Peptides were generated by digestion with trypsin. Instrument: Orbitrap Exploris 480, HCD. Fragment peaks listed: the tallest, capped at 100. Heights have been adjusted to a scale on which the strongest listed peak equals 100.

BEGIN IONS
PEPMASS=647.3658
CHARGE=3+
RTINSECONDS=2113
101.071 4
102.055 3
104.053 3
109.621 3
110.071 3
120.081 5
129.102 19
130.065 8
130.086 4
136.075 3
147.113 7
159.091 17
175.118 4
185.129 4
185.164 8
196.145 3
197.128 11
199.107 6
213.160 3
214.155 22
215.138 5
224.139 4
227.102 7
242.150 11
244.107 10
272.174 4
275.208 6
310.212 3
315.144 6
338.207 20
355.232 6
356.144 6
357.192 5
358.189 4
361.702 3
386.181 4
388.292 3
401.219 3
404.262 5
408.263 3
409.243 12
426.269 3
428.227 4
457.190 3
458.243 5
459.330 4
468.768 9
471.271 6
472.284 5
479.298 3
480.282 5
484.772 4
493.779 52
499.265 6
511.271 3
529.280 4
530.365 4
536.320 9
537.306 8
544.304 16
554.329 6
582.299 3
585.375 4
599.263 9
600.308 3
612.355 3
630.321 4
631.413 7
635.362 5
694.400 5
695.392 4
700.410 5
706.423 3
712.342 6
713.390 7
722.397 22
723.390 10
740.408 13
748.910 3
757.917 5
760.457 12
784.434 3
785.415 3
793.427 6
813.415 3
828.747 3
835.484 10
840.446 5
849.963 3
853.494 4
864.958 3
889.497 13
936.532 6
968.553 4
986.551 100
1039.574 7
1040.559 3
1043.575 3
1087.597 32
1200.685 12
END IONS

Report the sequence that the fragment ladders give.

The precursor is at m/z 647.3658, its charge is 3+, and its neutral mass is 1939.076 Da.

In the y series, reading runs from the C-terminus and begins at water plus a proton (19.018):
y1 147.113: +128.095 = K
y2 275.208: +128.095 = K
y3 388.292: +113.084 = L/I
y4 459.330: +71.038 = A
y5 530.365: +71.035 = A
y6 631.413: +101.048 = T
y7 760.457: +129.044 = E
y8 889.497: +129.040 = E
y9 986.551: +97.054 = P
y10 1087.597: +101.046 = T
y11 1200.685: +113.088 = L/I
What is left from the last y ion to MH+: 739.40 = a gap that this step does not resolve

b series, N-terminal residue first, counted from a proton (1.007):
b2 242.150: +241.143 = a mass that would fit L/I + Q
b3 355.232: +113.082 = L/I
b4 426.269: +71.037 = A
b 554.329: +128.060 = a mass that would fit Q, or A + G
b 740.408: +186.079 = W
b 853.494: +113.086 = L/I

Reading, N- to C-terminus: [241.143]LA[128.060]WLTPEETAALKK (unresolved stretches are given as masses). L stands for leucine or isoleucine, which have the same mass.

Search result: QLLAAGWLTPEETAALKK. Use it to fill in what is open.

Gap 241.143 -> QL (241.143)
Gap 128.060 -> AG (128.059)
Its calculated mass is 1939.078 Da, and the precursor gives 1939.076.

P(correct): 0.99
Matched peaks: 101.071 = a1, 102.055 = E immonium, 129.102 = y1-H2O, 130.086 = y1-NH3, 147.113 = y1, 159.091 = W immonium, 185.129 = int(LA), 197.128 = int(LT-H2O), 199.107 = int(TP), 214.155 = a2, 215.138 = int(LT), 224.139 = b2-H2O, 227.102 = int(PE), 242.150 = b2, 244.107 = int(GW), 275.208 = y2, 315.144 = int(AGW), 338.207 = b3-NH3, 355.232 = b3, 356.144 = int(PEE), 357.192 = int(GWL), 386.181 = int(AAGW), 388.292 = y3, 401.219 = int(WLT), 408.263 = b4-H2O, 409.243 = b4-NH3, 426.269 = b4, 428.227 = int(AGWL), 457.190 = int(TPEE), 459.330 = y4, 479.298 = b5-H2O, 480.282 = b5-NH3, 484.772 = y9-H2O^2+, 493.779 = y9^2+, 530.365 = y5, 536.320 = b6-H2O, 537.306 = b6-NH3, 544.304 = y10^2+, 554.329 = b6, 599.263 = int(PEETAA), 631.413 = y6, 713.390 = y13-H2O^2+, 722.397 = y13^2+, 740.408 = b7, 748.910 = y14-H2O^2+, 757.917 = y14^2+, 760.457 = y7, 784.434 = y15-H2O^2+, 793.427 = y15^2+, 835.484 = b8-H2O, 853.494 = b8, 889.497 = y8, 936.532 = b9-H2O, 986.551 = y9, 1087.597 = y10, 1200.685 = y11